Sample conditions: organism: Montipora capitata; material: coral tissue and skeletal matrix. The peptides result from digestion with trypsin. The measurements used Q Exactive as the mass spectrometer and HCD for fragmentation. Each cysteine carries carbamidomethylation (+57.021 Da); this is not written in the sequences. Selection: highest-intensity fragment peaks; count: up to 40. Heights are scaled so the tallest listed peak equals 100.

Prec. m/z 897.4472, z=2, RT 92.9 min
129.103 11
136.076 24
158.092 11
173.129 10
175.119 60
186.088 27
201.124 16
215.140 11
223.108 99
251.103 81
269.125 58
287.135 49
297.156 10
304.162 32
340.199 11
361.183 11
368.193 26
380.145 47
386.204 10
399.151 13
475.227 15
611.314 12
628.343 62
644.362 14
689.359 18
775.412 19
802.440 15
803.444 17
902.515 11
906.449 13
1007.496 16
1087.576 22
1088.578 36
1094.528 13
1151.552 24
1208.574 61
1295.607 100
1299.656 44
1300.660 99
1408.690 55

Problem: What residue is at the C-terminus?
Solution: R = arginine.

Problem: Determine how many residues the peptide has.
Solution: 18 residues long.

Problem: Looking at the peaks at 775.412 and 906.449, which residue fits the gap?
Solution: A difference of 131.037 is observed; it matches methionine (M), residue mass 131.040.

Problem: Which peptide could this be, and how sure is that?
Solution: ANTVLSGGSTMFPGIADR
Confidence: secure

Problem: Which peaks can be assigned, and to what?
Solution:
ion	m/z
y1	175.12
y3	361.18
y6	628.34
y7	775.41
y8	906.45
y9	1007.50
y10	1094.53
y11	1151.55
y12	1208.57
y13	1295.61
y14	1408.69
b2	186.09
b3	287.14
b4	386.20
y6-NH3	611.31
b3-H2O	269.13
b4-H2O	368.19
a2	158.09
internal TV-CO	173.13
internal TV	201.12